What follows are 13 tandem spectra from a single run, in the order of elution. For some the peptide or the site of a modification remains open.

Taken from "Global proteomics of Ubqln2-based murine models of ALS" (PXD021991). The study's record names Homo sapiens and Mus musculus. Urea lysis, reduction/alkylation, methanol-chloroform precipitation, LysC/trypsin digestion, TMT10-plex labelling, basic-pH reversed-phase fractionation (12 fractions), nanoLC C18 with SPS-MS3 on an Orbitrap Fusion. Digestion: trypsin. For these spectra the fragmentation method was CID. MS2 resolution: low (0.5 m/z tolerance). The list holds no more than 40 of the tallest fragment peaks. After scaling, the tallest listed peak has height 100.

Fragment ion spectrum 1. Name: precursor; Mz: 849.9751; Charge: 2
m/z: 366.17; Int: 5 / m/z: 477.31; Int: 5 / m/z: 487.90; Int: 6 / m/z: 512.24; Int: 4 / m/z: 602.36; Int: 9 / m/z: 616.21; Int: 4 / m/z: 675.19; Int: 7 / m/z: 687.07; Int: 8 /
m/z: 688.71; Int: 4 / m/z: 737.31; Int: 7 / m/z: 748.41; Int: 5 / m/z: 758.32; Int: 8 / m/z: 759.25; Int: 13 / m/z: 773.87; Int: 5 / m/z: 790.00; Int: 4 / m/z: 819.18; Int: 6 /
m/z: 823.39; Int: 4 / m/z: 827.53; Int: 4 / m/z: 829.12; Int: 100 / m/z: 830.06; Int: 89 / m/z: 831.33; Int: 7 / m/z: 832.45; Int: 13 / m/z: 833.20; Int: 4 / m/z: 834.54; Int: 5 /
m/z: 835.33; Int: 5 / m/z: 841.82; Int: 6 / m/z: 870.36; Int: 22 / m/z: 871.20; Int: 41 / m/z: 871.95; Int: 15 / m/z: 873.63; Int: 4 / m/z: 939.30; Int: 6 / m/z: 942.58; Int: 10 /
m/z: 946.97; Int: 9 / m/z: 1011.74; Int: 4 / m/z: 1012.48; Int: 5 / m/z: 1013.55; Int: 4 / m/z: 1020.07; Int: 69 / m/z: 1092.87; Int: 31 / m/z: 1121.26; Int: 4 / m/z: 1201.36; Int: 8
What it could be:
1. [TMT6plex]-Q[Deamidated]EQAAAPGPAATK[TMT6plex] (favoured)
2. [TMT6plex]-QEQ[Deamidated]AAAPGPAATK[TMT6plex] (outside chance)
Localization is not certain.
Fragment ions (top candidate):
- b6, 829.12
- y7, 870.36
- y4-NH3, 602.36
- b5, 758.32
- b4, 687.07
- y2, 477.31
- y9, 1012.48
- y9 iso1, 1013.55
- b3, 616.21

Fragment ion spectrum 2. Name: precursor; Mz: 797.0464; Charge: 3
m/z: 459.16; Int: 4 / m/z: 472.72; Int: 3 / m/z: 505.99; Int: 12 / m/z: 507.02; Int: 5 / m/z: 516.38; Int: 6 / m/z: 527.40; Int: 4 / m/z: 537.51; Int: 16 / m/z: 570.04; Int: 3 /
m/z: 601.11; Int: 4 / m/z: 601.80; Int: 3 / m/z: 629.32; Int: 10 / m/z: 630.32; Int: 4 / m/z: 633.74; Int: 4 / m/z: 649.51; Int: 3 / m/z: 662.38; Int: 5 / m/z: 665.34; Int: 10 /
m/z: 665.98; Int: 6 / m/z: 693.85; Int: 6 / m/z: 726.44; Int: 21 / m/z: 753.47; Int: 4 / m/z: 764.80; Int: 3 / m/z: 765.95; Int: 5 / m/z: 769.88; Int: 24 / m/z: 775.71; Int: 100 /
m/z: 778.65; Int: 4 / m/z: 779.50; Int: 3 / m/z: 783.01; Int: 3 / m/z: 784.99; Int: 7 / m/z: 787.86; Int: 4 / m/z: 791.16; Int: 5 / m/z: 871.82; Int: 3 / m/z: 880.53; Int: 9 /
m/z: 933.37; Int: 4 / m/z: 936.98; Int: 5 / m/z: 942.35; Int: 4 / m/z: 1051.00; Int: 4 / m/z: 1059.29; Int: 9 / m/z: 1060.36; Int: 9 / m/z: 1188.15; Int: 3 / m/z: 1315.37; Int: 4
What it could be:
1. [TMT6plex]-FEPGM[Oxidation]HEQQGGSNDIGGINR with an M+1 precursor (favoured)
2. [TMT6plex]-FEP[Oxidation]GMHEQQGGSNDIGGINR with an M+1 precursor (outside chance)
Localization is not certain.
Fragment ions (top candidate):
- y7-H2O, 726.44
- b7²⁺, 537.51
- b2, 505.99
- b9²⁺, 665.34
- y6, 629.32
- b14²⁺, 880.53
- y11, 1059.29
- y5, 516.38
- b10²⁺, 693.85
- b12²⁺, 765.95
- b15²⁺, 936.98
- b2 iso1, 507.02
- y6 iso1, 630.32
- y4, 459.16
- y13, 1315.37
- b6²⁺, 472.72

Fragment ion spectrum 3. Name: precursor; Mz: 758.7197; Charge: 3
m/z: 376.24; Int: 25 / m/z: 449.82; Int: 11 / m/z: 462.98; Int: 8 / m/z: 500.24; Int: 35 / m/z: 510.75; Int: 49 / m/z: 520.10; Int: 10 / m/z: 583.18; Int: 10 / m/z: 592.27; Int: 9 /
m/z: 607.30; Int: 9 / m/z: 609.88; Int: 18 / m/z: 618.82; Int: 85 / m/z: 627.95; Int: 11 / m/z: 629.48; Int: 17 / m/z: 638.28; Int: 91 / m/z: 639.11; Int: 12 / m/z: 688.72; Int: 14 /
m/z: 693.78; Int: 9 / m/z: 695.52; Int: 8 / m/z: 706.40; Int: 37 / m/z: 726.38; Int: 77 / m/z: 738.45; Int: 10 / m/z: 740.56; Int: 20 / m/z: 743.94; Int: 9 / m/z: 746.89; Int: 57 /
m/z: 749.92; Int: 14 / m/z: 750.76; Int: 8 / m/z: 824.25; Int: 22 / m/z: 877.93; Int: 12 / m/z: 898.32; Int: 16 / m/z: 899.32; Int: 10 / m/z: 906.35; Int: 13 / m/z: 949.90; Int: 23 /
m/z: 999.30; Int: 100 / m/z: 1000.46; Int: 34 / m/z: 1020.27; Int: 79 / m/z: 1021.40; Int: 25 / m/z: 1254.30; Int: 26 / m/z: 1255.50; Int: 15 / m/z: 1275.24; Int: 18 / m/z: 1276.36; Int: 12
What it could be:
1. [TMT6plex]-VEGSN[Ammonia-loss]GAATPSAPVC[Carbamidomethyl]GSGSK[TMT6plex] (outside chance)
Fragment ions:
- b9, 999.30
- y11²⁺, 638.28
- b12-H2O²⁺, 618.82
- y8, 1020.27
- y8²⁺, 510.75
- b9²⁺, 500.24
- b9 iso1, 1000.46
- b12, 1254.30
- y1, 376.24
- y8 iso1, 1021.40
- b19²⁺, 949.90
- y6, 824.25
- b8, 898.32
- b12 iso1, 1255.50
- y12²⁺, 688.72
- b18²⁺ or y7-NH3, 906.35
- b17²⁺, 877.93
- b12²⁺, 627.95
- b11-H2O²⁺, 583.18
- b8 iso1, 899.32
- y3, 520.10
- b11²⁺, 592.27
- y4, 607.30
- y2, 462.98

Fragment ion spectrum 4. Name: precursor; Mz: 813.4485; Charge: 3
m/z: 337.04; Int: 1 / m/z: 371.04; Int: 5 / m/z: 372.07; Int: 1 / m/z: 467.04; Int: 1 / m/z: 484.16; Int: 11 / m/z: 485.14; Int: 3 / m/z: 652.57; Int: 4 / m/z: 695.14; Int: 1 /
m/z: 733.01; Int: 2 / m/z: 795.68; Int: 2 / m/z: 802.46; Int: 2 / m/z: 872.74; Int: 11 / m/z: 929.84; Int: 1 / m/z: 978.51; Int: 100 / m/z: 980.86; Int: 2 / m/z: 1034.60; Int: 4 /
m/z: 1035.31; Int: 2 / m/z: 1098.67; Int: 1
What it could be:
1. NQQIPNPPTSTSEDVK[TMT6plex]PK[TMT6plex] (probable)
Fragment ions:
- y14²⁺, 978.51
- y12²⁺, 872.74
- b4, 484.16
- b3, 371.04
- y15²⁺, 1034.60
- y14³⁺, 652.57
- b4 iso1, 485.14
- b15-H2O²⁺, 795.68
- b3 iso1, 372.07

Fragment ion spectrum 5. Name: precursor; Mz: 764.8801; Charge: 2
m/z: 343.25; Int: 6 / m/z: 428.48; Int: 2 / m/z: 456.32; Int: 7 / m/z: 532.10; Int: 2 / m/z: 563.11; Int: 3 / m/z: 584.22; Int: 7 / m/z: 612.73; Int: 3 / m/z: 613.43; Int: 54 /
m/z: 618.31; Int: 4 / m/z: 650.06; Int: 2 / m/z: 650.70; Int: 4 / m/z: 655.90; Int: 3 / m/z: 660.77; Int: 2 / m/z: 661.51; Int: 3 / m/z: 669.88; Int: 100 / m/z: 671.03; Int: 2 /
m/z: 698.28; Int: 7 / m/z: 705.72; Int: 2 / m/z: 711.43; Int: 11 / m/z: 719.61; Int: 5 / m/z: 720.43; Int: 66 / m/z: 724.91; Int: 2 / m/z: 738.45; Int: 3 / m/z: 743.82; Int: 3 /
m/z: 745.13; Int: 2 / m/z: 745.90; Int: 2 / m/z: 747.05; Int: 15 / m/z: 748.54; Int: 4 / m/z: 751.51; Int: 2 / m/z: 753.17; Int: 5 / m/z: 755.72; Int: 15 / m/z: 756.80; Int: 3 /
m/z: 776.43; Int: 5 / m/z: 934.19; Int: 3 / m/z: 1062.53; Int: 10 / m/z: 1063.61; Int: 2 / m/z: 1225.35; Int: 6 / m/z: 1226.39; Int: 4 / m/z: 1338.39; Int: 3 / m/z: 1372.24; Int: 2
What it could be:
1. [TMT6plex]-ASGEMASAQYITA (probable)
Fragment ions:
- parent-H2O²⁺, 755.72
- b9, 1062.53
- b10, 1225.35
- y7, 753.17
- b10 iso1, 1226.39
- b8, 934.19
- b11, 1338.39
- b9 iso1, 1063.61

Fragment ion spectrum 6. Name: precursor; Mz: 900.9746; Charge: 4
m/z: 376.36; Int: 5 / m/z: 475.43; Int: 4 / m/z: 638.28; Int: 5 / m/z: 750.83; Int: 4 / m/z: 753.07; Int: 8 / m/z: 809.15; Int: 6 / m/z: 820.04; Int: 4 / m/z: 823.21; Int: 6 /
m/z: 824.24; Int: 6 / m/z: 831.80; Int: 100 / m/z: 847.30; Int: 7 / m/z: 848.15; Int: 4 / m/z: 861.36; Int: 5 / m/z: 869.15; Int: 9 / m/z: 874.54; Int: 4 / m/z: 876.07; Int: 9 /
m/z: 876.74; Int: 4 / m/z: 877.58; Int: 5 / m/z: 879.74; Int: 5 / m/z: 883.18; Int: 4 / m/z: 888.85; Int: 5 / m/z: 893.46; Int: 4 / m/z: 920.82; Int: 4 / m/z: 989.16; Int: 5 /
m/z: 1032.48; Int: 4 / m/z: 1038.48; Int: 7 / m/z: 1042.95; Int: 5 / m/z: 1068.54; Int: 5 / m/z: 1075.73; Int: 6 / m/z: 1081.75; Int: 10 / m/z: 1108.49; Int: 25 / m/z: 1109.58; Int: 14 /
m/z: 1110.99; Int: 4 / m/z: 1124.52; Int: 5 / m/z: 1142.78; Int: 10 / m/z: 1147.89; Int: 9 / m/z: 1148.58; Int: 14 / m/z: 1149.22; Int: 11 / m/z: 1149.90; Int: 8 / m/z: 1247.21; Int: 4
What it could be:
1. [TMT6plex]-EEATSELPGAERPGRPASSPQDATIGQYVK[TMT6plex] with an M+1 precursor (probable)
Fragment ions:
- b22³⁺, 831.80
- y8, 1108.49
- y8 iso1, 1109.58
- b6, 876.07
- y14²⁺, 847.30
- y5, 823.21
- y3, 638.28

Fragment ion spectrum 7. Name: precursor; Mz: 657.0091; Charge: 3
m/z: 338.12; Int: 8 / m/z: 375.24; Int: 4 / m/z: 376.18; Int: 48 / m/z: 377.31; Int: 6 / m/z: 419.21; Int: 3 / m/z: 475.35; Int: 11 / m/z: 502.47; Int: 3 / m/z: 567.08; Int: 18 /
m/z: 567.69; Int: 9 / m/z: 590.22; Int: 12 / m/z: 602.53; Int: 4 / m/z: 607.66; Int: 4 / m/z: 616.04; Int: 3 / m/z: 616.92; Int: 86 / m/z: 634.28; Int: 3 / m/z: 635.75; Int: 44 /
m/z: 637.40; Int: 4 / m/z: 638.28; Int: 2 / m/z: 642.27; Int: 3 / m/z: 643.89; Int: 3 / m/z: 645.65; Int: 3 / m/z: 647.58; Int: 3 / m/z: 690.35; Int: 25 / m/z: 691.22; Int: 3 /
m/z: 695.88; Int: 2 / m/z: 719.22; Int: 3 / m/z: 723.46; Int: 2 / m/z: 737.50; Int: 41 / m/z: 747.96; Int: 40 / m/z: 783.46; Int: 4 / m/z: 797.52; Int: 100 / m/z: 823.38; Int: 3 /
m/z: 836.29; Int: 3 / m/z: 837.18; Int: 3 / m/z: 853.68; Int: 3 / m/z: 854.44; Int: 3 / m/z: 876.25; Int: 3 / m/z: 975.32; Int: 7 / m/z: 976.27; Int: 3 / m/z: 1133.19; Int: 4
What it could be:
1. [TMT6plex]-C[Carbamidomethyl]SN[Deamidated]GVQQEVFDVK[TMT6plex] (probable)
Fragment ions:
- b12²⁺, 797.52
- b9²⁺, 616.92
- y1, 376.18
- y4, 737.50
- b11²⁺, 747.96
- b10²⁺, 690.35
- b8²⁺, 567.08
- y3, 590.22
- y2, 475.35
- y1 iso1, 377.31
- b9-H2O²⁺, 607.66
- b8, 1133.19
- b6, 876.25
- y5, 836.29
- y4-H2O, 719.22

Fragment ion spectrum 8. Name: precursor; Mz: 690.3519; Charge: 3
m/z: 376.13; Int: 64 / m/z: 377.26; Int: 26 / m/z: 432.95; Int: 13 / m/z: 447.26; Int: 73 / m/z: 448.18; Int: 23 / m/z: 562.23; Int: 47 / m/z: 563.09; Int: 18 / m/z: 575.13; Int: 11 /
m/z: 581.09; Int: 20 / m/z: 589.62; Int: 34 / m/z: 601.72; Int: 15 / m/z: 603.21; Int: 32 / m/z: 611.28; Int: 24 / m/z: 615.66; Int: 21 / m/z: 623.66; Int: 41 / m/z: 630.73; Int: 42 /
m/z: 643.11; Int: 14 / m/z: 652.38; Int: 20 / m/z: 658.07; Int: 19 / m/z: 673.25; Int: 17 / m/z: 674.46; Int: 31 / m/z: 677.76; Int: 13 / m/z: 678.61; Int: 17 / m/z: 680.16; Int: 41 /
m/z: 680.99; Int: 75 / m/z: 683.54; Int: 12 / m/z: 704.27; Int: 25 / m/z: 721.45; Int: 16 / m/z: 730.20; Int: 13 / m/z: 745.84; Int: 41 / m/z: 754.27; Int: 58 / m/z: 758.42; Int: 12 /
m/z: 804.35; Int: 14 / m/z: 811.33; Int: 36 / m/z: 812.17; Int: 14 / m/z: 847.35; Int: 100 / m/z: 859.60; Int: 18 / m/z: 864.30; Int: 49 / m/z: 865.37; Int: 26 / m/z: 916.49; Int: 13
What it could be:
1. [TMT6plex]-DVM[Oxidation]IC[Carbamidomethyl]PDTSLEDAK[TMT6plex] with an M+1 precursor (probable)
Fragment ions:
- b13²⁺, 847.35
- y2, 447.26
- y1, 376.13
- b11²⁺, 754.27
- b5, 864.30
- y3, 562.23
- b9-H2O²⁺, 623.66
- b12²⁺, 811.33
- b8²⁺, 589.62
- y9²⁺, 603.21
- b5 iso1, 865.37
- b4, 704.27
- y2 iso1, 448.18
- y3 iso1, 563.09
- y4-H2O, 673.25
- y5, 804.35

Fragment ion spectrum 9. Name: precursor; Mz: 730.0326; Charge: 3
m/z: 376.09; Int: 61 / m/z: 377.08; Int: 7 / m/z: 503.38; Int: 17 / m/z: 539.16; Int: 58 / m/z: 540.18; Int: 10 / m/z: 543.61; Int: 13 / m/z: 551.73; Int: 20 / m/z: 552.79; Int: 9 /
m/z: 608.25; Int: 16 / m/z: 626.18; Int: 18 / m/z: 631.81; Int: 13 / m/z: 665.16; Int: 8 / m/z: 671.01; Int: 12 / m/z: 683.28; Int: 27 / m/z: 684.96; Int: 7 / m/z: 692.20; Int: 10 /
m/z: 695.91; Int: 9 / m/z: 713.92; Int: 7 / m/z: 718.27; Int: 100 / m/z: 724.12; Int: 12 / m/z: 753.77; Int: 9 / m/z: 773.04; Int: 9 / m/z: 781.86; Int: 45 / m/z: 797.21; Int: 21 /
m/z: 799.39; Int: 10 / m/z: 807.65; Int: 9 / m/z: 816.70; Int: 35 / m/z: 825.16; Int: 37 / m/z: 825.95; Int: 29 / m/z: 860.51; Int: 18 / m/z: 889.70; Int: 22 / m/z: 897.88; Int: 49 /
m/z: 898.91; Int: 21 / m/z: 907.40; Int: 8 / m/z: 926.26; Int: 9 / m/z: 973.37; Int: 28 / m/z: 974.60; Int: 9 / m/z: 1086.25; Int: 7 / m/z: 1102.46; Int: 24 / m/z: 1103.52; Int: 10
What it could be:
1. [TMT6plex]-WSPPYLEC[Carbamidomethyl]ENGSYK[TMT6plex] (secure)
Fragment ions:
- y1, 376.09
- y2, 539.16
- b13-H2O²⁺, 897.88
- b11²⁺, 781.86
- b12²⁺, 825.16
- b6, 973.37
- y4, 683.28
- b7, 1102.46
- y5, 797.21
- b7²⁺, 551.73
- y3, 626.18
- y8²⁺ or y3-H2O, 608.25
- y7²⁺, 543.61
- b8²⁺, 631.81
- parent-H2O³⁺, 724.12
- b7 iso1, 1103.52
- y2 iso1, 540.18
- y6, 926.26
- b10²⁺, 753.77
- b13²⁺, 907.40
- y7, 1086.25
- y1 iso1, 377.08

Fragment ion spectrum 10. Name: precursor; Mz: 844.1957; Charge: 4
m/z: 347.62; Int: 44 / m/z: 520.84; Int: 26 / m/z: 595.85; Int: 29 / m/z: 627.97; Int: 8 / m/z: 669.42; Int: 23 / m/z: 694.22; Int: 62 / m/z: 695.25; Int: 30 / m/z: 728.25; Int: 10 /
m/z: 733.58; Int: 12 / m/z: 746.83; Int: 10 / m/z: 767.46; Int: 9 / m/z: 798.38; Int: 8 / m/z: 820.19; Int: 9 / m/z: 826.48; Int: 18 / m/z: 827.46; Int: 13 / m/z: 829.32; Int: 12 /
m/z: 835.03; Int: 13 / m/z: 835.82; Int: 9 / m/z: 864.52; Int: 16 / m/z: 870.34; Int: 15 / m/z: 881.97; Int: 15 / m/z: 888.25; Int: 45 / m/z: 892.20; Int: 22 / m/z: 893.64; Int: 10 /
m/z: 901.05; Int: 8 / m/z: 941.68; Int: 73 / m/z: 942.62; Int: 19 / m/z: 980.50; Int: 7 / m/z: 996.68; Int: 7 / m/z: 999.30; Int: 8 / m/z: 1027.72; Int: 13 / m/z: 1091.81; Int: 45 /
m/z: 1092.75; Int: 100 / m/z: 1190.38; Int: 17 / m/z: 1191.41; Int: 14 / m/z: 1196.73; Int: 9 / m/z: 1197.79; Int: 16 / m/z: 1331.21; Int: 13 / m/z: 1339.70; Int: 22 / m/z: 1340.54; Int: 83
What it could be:
1. [TMT6plex]-ANGNPK[TMT6plex]PTVQWMVN[Deamidated]GEPLQSAPPNPNR with an M+1 precursor (probable)
Fragment ions:
- b21²⁺, 1340.54
- b13²⁺, 941.68
- y6, 694.22
- b16²⁺, 1091.81
- y6²⁺, 347.62
- y6 iso1, 695.25
- y11²⁺, 595.85
- b6²⁺, 520.84
- b9²⁺, 669.42
- b12²⁺, 892.20
- b11²⁺, 826.48
- b21-H2O²⁺, 1331.21
- b15²⁺, 1027.72
- b10²⁺, 733.58
- y14²⁺, 746.83
- b14²⁺, 999.30
- y9, 980.50

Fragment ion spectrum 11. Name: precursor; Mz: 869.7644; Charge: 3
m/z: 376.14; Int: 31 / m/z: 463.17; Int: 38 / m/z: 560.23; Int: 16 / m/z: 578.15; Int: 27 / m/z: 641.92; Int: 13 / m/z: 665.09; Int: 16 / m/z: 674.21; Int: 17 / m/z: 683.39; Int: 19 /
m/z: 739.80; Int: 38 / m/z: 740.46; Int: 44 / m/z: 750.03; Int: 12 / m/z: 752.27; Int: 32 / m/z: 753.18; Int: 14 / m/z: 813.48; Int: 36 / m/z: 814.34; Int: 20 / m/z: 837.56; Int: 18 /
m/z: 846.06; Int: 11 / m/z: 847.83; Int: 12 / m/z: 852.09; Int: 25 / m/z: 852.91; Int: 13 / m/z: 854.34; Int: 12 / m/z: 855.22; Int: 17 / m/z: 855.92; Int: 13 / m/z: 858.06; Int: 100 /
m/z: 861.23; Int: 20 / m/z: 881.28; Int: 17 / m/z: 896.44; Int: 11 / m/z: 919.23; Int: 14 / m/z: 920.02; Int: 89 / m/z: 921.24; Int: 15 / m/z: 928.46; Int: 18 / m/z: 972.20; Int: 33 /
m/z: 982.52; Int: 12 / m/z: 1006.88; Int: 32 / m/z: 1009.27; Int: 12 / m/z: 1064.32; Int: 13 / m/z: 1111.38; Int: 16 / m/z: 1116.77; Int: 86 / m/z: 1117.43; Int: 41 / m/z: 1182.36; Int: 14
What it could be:
1. [TMT6plex]-GLDYAEMTATTLETESSN[Deamidated]SK[TMT6plex] (probable)
Fragment ions:
- b19²⁺, 1116.77
- b12-H2O²⁺, 739.80
- y2, 463.17
- b13²⁺, 813.48
- b16²⁺, 972.20
- y5, 752.27
- y1, 376.14
- y3, 578.15
- b11-H2O²⁺, 683.39
- b15²⁺, 928.46
- y6, 881.28
- y4, 665.09
- y3-H2O, 560.23
- y8, 1111.38
- y5 iso1, 753.18
- b10²⁺, 641.92
- b7, 1009.27

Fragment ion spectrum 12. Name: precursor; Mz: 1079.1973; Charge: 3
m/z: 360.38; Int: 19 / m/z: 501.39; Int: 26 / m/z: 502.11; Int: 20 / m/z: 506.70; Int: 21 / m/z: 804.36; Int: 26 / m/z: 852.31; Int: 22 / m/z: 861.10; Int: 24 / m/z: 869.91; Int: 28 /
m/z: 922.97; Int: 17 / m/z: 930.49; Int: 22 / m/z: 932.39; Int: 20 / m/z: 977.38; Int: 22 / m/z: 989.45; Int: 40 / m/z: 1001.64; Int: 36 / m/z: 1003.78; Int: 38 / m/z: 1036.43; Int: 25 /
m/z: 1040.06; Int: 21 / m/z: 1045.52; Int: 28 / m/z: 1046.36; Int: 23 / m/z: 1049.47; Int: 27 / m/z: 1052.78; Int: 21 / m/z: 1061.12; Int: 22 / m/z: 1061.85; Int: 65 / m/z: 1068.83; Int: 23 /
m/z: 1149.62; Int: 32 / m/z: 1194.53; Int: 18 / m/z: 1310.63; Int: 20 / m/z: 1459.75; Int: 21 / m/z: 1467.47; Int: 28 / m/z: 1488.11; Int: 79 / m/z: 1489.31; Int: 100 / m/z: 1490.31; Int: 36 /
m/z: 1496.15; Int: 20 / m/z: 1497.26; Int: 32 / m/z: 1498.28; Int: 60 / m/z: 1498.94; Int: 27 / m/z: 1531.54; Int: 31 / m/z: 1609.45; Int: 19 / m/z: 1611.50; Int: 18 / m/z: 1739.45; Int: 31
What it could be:
1. [TMT6plex]-SAINSPMAPALVDIHPEDTQLEENEER with an M+1 precursor (uncertain)
Fragment ions:
- b8, 1001.64
- y14²⁺, 869.91
- y13-H2O²⁺, 804.36
- b3, 501.39
- y14-H2O²⁺, 861.10
- y18²⁺, 1068.83
- y16²⁺, 977.38
- b7, 930.49
- y26²⁺, 1459.75
- y23²⁺, 1310.63
- a2, 360.38
- b16²⁺, 922.97

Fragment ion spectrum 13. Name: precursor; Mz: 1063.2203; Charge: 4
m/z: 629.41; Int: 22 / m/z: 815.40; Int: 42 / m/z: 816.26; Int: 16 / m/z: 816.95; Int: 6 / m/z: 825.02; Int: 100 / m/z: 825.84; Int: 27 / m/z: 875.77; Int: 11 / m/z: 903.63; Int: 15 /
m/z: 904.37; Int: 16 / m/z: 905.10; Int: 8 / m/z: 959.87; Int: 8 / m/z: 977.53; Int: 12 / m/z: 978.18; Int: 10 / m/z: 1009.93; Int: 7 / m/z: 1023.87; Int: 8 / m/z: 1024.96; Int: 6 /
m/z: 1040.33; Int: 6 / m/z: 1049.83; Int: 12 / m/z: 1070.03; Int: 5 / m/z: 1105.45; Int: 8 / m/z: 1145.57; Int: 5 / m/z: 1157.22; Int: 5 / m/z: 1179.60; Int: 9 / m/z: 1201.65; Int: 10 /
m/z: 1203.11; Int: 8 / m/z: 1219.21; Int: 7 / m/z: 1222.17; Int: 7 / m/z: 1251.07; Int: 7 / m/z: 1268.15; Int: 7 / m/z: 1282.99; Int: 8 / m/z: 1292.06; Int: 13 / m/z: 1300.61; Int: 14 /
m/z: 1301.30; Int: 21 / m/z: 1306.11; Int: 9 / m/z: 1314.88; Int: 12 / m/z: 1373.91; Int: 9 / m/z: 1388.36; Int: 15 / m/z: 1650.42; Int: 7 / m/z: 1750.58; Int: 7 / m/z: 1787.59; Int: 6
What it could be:
1. [TMT6plex]-TGQIWPSDGDSTFQGEADSSFGTPPGYGC[Carbamidomethyl]AADQAEEQR with an M+1 precursor (probable)
Fragment ions:
- y15²⁺, 825.02
- b5, 815.40
- b4, 629.41
- b23²⁺, 1301.30
- b5 iso1, 816.26
- y17²⁺ or b15²⁺, 904.37
- y26²⁺, 1388.36
- b23-H2O²⁺, 1292.06
- y25²⁺, 1314.88
- y18²⁺, 977.53
- b11, 1373.91
- b19²⁺, 1105.45